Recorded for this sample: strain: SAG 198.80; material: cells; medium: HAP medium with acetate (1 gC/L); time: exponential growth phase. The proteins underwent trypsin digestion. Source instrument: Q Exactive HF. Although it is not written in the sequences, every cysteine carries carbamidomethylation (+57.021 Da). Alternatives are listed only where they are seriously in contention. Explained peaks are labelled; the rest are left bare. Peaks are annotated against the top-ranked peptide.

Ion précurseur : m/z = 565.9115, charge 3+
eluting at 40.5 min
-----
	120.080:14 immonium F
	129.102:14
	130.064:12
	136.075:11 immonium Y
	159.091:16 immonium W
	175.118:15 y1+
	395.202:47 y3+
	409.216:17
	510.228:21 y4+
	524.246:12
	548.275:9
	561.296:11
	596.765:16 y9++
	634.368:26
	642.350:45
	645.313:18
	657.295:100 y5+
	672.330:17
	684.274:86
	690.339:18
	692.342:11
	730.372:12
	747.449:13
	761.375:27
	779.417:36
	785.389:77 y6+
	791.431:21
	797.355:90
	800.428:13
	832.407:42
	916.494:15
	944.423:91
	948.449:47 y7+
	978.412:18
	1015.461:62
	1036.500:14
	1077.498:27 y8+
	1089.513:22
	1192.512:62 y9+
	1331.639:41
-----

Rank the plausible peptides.
WWMDEYKFDGYR - confident

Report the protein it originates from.
1,4-alpha-glucan branching enzyme (PPAR00522_LOCUS14959, A0A7S0YKA0, Polytomella parva), residues 513 to 524.

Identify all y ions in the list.
y1, y3, y4, y5, y6, y7, y8 and y9.